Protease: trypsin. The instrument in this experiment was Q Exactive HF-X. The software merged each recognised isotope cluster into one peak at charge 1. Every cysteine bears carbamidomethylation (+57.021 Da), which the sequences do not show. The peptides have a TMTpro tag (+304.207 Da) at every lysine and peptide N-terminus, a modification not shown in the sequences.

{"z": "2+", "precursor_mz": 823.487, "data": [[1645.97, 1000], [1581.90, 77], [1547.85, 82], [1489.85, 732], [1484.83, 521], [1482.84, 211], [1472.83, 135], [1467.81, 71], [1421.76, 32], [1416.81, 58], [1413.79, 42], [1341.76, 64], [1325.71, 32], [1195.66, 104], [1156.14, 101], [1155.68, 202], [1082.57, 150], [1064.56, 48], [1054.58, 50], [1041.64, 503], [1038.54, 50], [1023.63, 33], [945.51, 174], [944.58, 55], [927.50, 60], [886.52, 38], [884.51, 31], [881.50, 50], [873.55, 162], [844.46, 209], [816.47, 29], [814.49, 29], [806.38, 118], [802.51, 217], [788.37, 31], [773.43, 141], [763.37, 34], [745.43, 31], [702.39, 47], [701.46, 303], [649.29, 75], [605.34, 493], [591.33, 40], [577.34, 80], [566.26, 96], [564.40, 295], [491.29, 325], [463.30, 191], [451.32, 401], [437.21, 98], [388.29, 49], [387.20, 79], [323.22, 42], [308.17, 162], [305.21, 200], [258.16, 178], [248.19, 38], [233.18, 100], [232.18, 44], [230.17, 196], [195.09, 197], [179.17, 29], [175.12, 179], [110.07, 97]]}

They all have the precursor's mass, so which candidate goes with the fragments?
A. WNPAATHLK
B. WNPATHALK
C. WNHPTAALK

Selected: A, WNPAATHLK. Matches (b and y ions) = 16 for A, 12 for B and 8 for C.

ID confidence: very high, 99%
Annotated peaks:
451.32	y(1)
564.40	y(2)
701.46	y(3)
802.51	y(4)
873.55	y(5)
944.58	y(6)
1041.64	y(7)
1155.68	y(8)
491.29	b(1)
605.34	b(2)
702.39	b(3)
773.43	b(4)
844.46	b(5)
945.51	b(6)
1082.57	b(7)
1195.66	b(8)
1023.63	y(7)-H2O
927.50	b(6)-H2O
1064.56	b(7)-H2O
463.30	a(1)
577.34	a(2)
745.43	a(4)
816.47	a(5)
1054.58	a(7)
814.49	parent-H2O++
1645.97	parent
591.33	int(PAATHL)
110.07	H immonium
305.21	cleaved tag